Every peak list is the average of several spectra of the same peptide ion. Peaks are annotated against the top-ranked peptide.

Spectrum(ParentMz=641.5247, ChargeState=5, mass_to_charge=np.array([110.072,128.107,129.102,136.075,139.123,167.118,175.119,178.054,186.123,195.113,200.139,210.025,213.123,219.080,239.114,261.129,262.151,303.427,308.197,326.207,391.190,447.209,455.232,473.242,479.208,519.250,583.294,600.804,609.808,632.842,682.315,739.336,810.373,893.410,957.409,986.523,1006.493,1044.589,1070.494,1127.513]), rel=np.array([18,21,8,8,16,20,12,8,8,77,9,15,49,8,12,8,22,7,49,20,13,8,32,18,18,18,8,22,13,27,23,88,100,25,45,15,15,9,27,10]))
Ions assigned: 810.373 is y7; 739.336 is y6; 957.409 is y8; 1070.494 is y9; 893.410 is y8-CH4SO; 682.315 is y5; 262.151 is y2; 479.208 is y8²⁺; 519.250 is y4; 1006.493 is y9-CH4SO; 391.190 is y3; 175.119 is y1; 1127.513 is y10; 186.123 is int(KG); 219.080 is int(M[+15.9949]A); 447.209 is y8-CH4SO²⁺; 136.075 is imm(Y); 261.129 is int(LM[+15.9949])
Best hit: FDLNIKGWLLNESNYRLGLM[+15.9949]AGYQESR (prob. 90%)
Theoretical neutral mass: 3202.5870 Da; Residues the ladder does not order: F1-L17

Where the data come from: Species of origin: Escherichia coli. Dissociation method: HCD.